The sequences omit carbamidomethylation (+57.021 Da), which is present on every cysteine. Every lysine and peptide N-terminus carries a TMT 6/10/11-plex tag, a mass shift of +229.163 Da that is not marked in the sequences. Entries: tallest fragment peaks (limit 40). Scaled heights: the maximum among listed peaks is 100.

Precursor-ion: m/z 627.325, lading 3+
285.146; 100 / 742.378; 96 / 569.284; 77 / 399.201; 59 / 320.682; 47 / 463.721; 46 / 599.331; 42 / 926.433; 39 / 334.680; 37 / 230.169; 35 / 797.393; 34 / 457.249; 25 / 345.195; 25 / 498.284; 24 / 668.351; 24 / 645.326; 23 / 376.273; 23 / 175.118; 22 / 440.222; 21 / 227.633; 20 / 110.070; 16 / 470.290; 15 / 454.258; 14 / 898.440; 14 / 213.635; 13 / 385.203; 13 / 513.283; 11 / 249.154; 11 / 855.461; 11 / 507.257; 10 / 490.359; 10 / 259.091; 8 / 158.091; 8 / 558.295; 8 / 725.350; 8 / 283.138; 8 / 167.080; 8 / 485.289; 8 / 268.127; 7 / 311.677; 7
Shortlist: {"SHDVEEVLPSTPANR": "99%"}
Modifications: only the fixed ones
Elemental formula: C77[13C]4H131N22[15N]O28
Theoretical neutral mass: 1878.9638 Da
Intensity explained: 73%
Cleavages seen: 11 of 14
Observed mass: 1878.953 Da
Ions assigned:
285.146 b3++
742.378 y7+
569.284 b3+
399.201 b5++
463.721 b6++
926.433 b6+
334.680 b4++
230.169 whole tag
797.393 b5+
457.249 y4+
668.351 b4+
645.326 y6+
175.118 y1+
440.222 y4-NH3+
227.633 b2++
110.070 immonium H
454.258 b2+
898.440 a6+
855.461 y8+
259.091 int(EE)
158.091 y1-NH3+
558.295 y5+
725.350 y7-NH3+
283.138 int(PAN)

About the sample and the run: They suggest casein labelled with tandem mass tags (TMT) and measured in four runs, possibly as a method or standard test. Cleavage enzyme: trypsin. Precursors were fragmented using HCD.